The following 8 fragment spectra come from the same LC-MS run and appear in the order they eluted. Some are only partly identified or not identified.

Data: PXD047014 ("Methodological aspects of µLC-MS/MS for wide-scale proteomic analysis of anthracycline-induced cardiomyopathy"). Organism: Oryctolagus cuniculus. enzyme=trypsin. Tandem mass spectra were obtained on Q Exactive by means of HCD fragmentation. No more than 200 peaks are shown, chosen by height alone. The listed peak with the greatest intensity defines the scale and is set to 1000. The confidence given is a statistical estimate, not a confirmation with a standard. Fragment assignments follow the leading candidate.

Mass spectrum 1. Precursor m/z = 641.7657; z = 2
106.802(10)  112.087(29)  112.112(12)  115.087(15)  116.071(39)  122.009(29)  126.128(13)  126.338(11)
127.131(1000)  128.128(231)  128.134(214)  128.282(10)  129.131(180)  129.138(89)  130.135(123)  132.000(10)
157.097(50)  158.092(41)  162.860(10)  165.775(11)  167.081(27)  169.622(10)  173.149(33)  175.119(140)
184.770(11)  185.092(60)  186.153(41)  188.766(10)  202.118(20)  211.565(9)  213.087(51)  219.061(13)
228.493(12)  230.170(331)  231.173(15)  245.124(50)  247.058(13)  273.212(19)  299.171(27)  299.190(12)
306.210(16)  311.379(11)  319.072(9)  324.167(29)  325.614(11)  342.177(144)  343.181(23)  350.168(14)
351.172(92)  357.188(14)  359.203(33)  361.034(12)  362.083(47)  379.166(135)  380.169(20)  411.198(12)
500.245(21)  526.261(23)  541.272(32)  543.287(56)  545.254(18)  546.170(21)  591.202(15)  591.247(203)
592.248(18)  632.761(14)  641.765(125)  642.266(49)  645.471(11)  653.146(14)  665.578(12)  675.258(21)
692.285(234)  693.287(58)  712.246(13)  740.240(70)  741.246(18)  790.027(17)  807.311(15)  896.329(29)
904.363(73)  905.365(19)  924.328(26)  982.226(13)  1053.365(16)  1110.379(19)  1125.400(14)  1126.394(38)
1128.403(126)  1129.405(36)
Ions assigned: 112.087: imm R-NH3, 126.128: reporter, 127.131: reporter, 128.128: reporter, 128.134: reporter, 129.131: reporter, 129.138: reporter, 130.135: reporter, 157.097: int(PS-CO), 158.092: y1-NH3, 167.081: int(PS-H2O), 175.119: y1, 185.092: int(PS), 213.087: int(PD), 219.061: int(C(mmts)P-CO), 230.170: tag ion, 231.173: tag ion M+1, 245.124: y2-NH3, 247.058: int(C(mmts)P), 342.177: y3-NH3, 343.181: y3-NH3 M+1, 351.172: a1, 359.203: y3, 362.083: int(PDC(mmts)), 379.166: b1, 380.169: b1 M+1, 526.261: y5-NH3, 543.287: y5, 546.170: int(PDC(mmts)PS), 591.247: b3, 592.248: b3 M+1, 632.761: prec-H2O++, 641.765: prec++, 642.266: prec++ M+1, 675.258: y6-NH3, 692.285: y6, 693.287: y6 M+1, 712.246: a4, 740.240: b4, 741.246: b4 M+1, 807.311: y7, 896.329: a6, 904.363: y8, 905.365: y8 M+1, 924.328: b6
What it could be:
  (tmt)-C(mmts)PDC(mmts)PSPSR: almost certain, 99%
Chemical formula: C47[13C]4H84N13[15N]O16S4 | Protein: Fetuin B (FETUB, G1SEK8)

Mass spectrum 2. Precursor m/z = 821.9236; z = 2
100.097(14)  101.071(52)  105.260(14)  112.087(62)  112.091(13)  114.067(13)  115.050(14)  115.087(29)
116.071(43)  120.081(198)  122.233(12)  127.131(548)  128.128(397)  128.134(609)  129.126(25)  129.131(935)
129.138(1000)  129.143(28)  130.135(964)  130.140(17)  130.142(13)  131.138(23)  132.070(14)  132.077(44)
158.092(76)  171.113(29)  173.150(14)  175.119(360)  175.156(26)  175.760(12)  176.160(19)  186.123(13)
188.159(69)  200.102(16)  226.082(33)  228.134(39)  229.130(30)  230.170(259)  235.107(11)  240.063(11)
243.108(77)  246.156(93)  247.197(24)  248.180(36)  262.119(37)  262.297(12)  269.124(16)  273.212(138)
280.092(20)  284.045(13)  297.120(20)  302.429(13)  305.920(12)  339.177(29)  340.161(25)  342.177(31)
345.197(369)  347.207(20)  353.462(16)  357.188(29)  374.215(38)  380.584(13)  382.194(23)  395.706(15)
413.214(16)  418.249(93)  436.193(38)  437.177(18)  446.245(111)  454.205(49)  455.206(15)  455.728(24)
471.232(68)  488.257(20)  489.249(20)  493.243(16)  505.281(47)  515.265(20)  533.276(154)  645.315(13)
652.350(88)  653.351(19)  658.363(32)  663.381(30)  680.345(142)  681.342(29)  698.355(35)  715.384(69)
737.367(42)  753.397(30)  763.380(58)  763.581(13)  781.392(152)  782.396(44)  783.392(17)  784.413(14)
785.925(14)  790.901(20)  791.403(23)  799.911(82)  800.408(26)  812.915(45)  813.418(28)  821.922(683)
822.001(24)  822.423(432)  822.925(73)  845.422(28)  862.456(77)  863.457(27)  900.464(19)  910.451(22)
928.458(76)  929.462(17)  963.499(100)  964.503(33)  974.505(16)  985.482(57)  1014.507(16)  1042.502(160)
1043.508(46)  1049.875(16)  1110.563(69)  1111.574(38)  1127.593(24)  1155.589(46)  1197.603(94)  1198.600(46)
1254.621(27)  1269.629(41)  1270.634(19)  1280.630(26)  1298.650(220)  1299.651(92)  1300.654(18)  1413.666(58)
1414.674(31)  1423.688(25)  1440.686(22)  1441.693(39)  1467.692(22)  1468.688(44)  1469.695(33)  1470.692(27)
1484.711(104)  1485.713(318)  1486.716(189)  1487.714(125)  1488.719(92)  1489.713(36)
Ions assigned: 101.071: imm Q, 112.087: imm R-NH3, 115.050: int(GG), 120.081: imm F, 127.131: reporter, 128.128: reporter, 128.134: reporter, 129.126: reporter, 129.131: reporter, 129.138: reporter, 129.143: reporter, 130.135: reporter, 130.140: reporter, 130.142: reporter, 131.138: reporter, 158.092: y1-NH3, 171.113: int(GL), 175.119: y1, 200.102: int(QA), 228.134: int(LN), 229.130: y2-NH3, 230.170: tag ion, 235.107: int(SF), 243.108: int(NQ), 246.156: y2, 262.119: int(FGG), 342.177: int(GGLN), 345.197: b1, 357.188: y3-NH3, 374.215: y3, 413.214: int(GLNQ), 418.249: a2, 446.245: b2, 471.232: y4-NH3, 488.257: y4, 505.281: a3, 515.265: b3-H2O, 533.276: b3, 652.350: a4, 653.351: a4 M+1, 658.363: y6, 680.345: b4, 681.342: b4 M+1, 698.355: y7-NH3, 715.384: y7, 753.397: a5, 763.380: b5-H2O, 781.392: b5, 782.396: b5 M+1, 812.915: prec-H2O++, 813.418: prec-H2O++ M+1, 821.922: prec++, 822.423: prec++ M+1, 822.925: prec++ M+2, 845.422: y8-NH3, 862.456: y8, 863.457: y8 M+1, 900.464: a6, 910.451: b6-H2O, 928.458: b6, 929.462: b6 M+1, 963.499: y9, 964.503: y9 M+1, 985.482: b7, 1014.507: a8, 1042.502: b8, 1043.508: b8 M+1, 1110.563: y10, 1111.574: y10 M+1, 1127.593: a9, 1155.589: b9, 1197.603: y11, 1198.600: y11 M+1, 1269.629: b10, 1270.634: b10 M+1, 1280.630: y12-H2O, 1298.650: y12, 1299.651: y12 M+1, 1300.654: y12 M+2
What it could be:
  (tmt)-DTSFTFGGLNQAR: almost certain, 99%
Chemical formula: C69[13C]4H112N19[15N]O23 | Protein: NAD(P)(+)--arginine ADP-ribosyltransferase (ART3, A0A5F9C2N4)

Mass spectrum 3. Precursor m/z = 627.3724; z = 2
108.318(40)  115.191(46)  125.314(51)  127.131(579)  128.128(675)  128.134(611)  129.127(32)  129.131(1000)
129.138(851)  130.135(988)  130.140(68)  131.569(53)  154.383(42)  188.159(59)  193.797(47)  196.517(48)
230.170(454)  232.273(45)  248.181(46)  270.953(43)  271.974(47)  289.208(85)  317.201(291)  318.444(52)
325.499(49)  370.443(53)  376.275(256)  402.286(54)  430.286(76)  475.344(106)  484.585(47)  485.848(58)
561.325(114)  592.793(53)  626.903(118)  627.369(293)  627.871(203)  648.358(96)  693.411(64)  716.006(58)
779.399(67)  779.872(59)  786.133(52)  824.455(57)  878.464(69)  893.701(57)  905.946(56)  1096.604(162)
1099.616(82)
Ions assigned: 127.131: reporter, 128.128: reporter, 128.134: reporter, 129.127: reporter, 129.131: reporter, 129.138: reporter, 130.135: reporter, 130.140: reporter, 230.170: tag ion, 289.208: a1, 317.201: b1, 376.275: y1, 402.286: a2, 430.286: b2, 475.344: y2, 561.325: b3, 627.369: prec++, 627.871: prec++ M+1, 648.358: b4, 693.411: y4, 779.399: b5, 824.455: y5, 878.464: b6
What it could be:
  (tmt)-SIMSMVK(tmt): almost certain, 99%
Chemical formula: C49[13C]8H102N10[15N]2O14S2 | Protein: Protein O-GlcNAcase (OGA, G1SI98)

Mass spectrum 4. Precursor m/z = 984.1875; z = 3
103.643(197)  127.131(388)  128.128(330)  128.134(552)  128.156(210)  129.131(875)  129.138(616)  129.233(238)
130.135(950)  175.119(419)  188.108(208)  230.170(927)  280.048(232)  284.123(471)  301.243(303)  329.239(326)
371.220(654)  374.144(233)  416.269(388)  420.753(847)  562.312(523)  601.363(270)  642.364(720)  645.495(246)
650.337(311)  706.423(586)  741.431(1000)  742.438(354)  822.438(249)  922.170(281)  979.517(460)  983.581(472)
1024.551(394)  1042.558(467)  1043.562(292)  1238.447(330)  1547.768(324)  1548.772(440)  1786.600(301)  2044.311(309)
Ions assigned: 127.131: reporter, 128.128: reporter, 128.134: reporter, 129.131: reporter, 129.138: reporter, 130.135: reporter, 175.119: y1, 230.170: tag ion, 301.243: a1, 329.239: b1, 416.269: b2, 642.364: b4, 706.423: y6, 741.431: b5, 742.438: b5 M+1, 979.517: y9, 1024.551: b8-H2O, 1042.558: b8, 1043.562: b8 M+1, 1547.768: y15-CH4SO, 1548.772: y15-CH4SO M+1
What it could be:
  (tmt)-VSPEVVDSVVVGNVM(ox)QSSADAIYLAR: highly likely, 90%
Chemical formula: C125[13C]4H213N32[15N]O43S | Protein: Acetyl-CoA acyltransferase 2 (ACAA2, A0A5F9C1N1)

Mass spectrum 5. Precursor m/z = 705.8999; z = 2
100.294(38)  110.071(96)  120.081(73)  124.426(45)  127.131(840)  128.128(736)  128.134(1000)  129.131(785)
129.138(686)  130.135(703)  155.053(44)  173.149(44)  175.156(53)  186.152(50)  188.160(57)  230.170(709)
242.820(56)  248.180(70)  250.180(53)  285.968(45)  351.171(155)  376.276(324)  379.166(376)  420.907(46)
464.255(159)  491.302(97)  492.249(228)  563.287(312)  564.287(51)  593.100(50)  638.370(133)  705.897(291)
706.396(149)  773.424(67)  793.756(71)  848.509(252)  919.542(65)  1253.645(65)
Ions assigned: 120.081: imm F, 127.131: reporter, 128.128: reporter, 128.134: reporter, 129.131: reporter, 129.138: reporter, 130.135: reporter, 230.170: tag ion, 351.171: a1, 376.276: y1, 379.166: b1, 464.255: a2, 491.302: y2, 492.249: b2, 563.287: b3, 564.287: b3 M+1, 638.370: y3, 705.897: prec++, 706.396: prec++ M+1, 773.424: b5, 848.509: y5, 919.542: y6
What it could be:
  (tmt)-C(mmts)IAPIFDK(tmt): almost certain, 99%
Chemical formula: C59[13C]8H109N11[15N]2O15S2 | Protein: Myopalladin (MYPN, G1SY79)

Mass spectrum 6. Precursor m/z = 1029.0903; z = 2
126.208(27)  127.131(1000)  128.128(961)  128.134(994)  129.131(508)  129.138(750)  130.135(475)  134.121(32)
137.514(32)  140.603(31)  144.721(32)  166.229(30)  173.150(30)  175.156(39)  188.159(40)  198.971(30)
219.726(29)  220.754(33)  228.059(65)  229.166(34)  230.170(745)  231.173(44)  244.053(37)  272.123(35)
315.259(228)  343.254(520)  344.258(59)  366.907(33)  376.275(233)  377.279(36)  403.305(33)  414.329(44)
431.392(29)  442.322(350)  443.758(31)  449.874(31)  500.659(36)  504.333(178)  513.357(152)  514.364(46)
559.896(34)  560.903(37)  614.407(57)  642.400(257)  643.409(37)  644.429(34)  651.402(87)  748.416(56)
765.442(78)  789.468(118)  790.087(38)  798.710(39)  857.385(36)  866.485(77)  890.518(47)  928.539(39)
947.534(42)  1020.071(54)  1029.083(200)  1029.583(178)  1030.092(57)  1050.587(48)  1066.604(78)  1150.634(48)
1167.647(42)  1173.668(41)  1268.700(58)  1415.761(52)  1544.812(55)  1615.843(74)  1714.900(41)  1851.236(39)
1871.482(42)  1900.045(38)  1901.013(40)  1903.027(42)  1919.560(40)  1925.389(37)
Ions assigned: 127.131: reporter, 128.128: reporter, 128.134: reporter, 129.131: reporter, 129.138: reporter, 130.135: reporter, 230.170: tag ion, 231.173: tag ion M+1, 315.259: a1, 343.254: b1, 344.258: b1 M+1, 376.275: y1, 377.279: y1 M+1, 414.329: a2, 442.322: b2, 504.333: y2, 513.357: b3, 514.364: b3 M+1, 614.407: a4, 642.400: b4, 643.409: b4 M+1, 651.402: y3, 748.416: y4-NH3, 765.442: y4, 789.468: b5, 866.485: y5, 890.518: b6, 1020.071: prec-H2O++, 1029.083: prec++, 1029.583: prec++ M+1, 1030.092: prec++ M+2, 1066.604: y7, 1150.634: y8-NH3, 1167.647: y8, 1173.668: b9-H2O, 1268.700: y9, 1415.761: y10, 1544.812: y11, 1615.843: y12, 1714.900: y13
What it could be:
  (tmt)-LVAEFTTSLTNFQK(tmt): almost certain, 99%
Chemical formula: C89[13C]8H155N19[15N]2O27 | Protein: Syntaxin-7 (STX7, A0A5F9C525)

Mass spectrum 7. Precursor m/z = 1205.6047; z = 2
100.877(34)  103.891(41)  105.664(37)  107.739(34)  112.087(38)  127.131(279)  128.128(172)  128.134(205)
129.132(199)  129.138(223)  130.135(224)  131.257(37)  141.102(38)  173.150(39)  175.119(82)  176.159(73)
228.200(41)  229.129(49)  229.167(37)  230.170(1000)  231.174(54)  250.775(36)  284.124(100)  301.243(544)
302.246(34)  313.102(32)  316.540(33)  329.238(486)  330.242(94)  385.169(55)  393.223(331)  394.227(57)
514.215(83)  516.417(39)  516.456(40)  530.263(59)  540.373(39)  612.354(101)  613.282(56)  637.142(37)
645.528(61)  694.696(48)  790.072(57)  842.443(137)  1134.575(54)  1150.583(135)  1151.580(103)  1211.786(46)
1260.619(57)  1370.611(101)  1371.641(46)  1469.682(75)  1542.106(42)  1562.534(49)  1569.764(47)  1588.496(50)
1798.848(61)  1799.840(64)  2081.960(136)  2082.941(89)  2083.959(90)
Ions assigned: 112.087: imm R-NH3, 127.131: reporter, 128.128: reporter, 128.134: reporter, 129.132: reporter, 129.138: reporter, 130.135: reporter, 175.119: y1, 229.129: y2-NH3, 230.170: tag ion, 231.174: tag ion M+1, 284.124: int(PAD), 301.243: a1, 302.246: a1 M+1, 329.238: b1, 330.242: b1 M+1, 385.169: int(PADT), 393.223: y3, 394.227: y3 M+1, 514.215: int(PADTE), 530.263: int(PPTAY), 612.354: b4, 613.282: int(PADTEV), 842.443: b6, 1150.583: y10, 1151.580: y10 M+1, 1260.619: b10, 1370.611: y12, 1469.682: y13, 1798.848: y16, 1799.840: y16 M+1, 2081.960: y19
What it could be:
  (tmt)-VPADTEVVC(mmts)APPTAYIDFAR: highly likely, 90%
Chemical formula: C105[13C]4H169N24[15N]O32S2 | Protein: Triosephosphate isomerase (TPI1, P00939)

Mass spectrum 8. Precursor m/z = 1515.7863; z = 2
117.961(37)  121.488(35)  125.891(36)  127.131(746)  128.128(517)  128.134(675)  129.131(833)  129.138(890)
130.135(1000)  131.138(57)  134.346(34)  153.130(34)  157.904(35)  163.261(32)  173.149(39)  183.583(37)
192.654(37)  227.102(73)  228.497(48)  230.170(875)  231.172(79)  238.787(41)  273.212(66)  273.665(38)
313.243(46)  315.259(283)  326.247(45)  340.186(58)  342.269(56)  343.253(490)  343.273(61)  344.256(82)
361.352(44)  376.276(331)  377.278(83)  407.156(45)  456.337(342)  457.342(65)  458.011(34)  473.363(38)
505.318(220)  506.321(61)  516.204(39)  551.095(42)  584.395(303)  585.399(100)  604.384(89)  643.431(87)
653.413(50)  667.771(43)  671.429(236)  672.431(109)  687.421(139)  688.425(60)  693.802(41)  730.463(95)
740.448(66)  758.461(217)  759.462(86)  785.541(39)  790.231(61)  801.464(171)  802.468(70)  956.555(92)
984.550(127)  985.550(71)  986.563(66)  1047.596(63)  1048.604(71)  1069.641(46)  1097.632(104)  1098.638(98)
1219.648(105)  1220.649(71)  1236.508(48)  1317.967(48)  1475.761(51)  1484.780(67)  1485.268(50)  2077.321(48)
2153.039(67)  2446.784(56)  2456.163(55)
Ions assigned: 127.131: reporter, 128.128: reporter, 128.134: reporter, 129.131: reporter, 129.138: reporter, 130.135: reporter, 131.138: reporter, 227.102: int(PE), 230.170: tag ion, 231.172: tag ion M+1, 315.259: a1, 340.186: int(PEI), 343.253: b1, 344.256: b1 M+1, 376.276: y1, 377.278: y1 M+1, 407.156: int(GYDA), 456.337: b2, 457.342: b2 M+1, 505.318: y2, 506.321: y2 M+1, 584.395: b3, 585.399: b3 M+1, 604.384: y3, 643.431: a4, 653.413: b4-H2O, 671.429: b4, 672.431: b4 M+1, 730.463: a5, 740.448: b5-H2O, 758.461: b5, 759.462: b5 M+1, 956.555: a7, 984.550: b7, 985.550: b7 M+1, 1069.641: a8, 1097.632: b8, 1098.638: b8 M+1
What it could be:
  (tmt)-ILQSSPEIGYDAM(ox)LGDFVNMVEK(tmt): about even, 60%
  (tmt)-ILQSSPEIGYDAMLGDFVNM(ox)VEK(tmt): less likely, 30%
The fragments leave the site open.
Protein: 60 kDa heat shock protein, mitochondrial (HSPD1, G1T3Y8)